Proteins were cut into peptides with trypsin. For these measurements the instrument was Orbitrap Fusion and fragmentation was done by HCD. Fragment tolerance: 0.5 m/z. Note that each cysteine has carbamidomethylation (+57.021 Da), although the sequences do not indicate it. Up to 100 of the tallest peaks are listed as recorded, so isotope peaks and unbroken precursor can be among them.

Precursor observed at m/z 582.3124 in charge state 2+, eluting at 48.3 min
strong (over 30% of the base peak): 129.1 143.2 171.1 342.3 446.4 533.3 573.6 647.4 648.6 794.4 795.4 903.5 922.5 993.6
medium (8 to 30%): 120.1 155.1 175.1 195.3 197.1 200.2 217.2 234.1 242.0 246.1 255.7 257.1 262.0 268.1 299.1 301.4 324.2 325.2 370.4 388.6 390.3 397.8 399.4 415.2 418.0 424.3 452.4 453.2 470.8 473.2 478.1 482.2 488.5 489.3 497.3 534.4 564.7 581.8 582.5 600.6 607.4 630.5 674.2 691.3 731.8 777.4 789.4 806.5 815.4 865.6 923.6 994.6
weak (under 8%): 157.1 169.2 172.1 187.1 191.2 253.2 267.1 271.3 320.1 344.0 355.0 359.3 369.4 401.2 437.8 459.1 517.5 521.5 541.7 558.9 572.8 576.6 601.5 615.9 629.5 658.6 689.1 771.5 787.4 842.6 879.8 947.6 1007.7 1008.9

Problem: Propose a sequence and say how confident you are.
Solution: GLAGAFNSSIAR
Confidence in the match: 0.99

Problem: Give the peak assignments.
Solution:
120.1: imm F
143.2: a2
157.1: y1-H2O
171.1: b2
175.1: y1
242.0: b3
246.1: y2
271.3: a4
299.1: b4
324.2: y6++
342.3: a5 or y3-NH3
359.3: y3
397.8: y7++
446.4: y4
497.3: y10++
533.3: y5
573.6: prec-H2O++
647.4: y6
777.4: y7-NH3 or a9
787.4: b9-H2O
794.4: y7
795.4: y7 iso1
865.6: y8
922.5: y9
923.6: y9 iso1
993.6: y10
994.6: y10 iso1

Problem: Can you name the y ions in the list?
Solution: y1, y2, y3, y4, y5, y6, y7, y8, y9 and y10.

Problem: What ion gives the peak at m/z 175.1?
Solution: The ion y1 gives the peak at m/z 175.1; it corresponds to the last residue (R), charge 1+.

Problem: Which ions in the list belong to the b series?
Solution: b2, b3 and b4.